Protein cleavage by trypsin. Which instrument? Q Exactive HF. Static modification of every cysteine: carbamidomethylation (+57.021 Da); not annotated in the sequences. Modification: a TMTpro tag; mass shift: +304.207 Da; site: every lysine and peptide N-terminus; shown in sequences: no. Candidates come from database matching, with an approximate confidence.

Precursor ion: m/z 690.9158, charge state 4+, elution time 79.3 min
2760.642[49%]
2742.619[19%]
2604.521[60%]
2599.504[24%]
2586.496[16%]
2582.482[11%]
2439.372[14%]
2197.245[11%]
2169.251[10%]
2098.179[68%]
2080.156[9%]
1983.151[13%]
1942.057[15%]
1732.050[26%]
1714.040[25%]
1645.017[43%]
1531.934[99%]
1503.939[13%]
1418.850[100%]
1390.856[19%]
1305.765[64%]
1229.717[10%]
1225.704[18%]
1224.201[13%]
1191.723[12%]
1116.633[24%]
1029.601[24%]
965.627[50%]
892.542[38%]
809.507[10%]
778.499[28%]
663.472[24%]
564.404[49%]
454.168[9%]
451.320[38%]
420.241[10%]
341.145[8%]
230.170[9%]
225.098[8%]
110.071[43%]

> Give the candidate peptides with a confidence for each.
DIKPENLLISHNDVLK
P(correct): 0.99

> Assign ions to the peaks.
  451.320 y1
  564.404 y2
  663.472 y3
  778.499 y4
  892.542 y5
  1029.601 y6
  1116.633 y7
  1229.717 y8
  420.241 b1
  965.627 b3
  1191.723 b5
  1305.765 b6
  1418.850 b7
  1531.934 b8
  1645.017 b9
  1732.050 b10
  1983.151 b12
  2098.179 b13
  2197.245 b14
  1714.040 b10-H2O
  2080.156 b13-H2O
  1390.856 a7
  1503.939 a8
  2169.251 a14
  2760.642 p
  225.098 internal SH
  341.145 internal PEN
  454.168 internal SHND
  110.071 imm(H)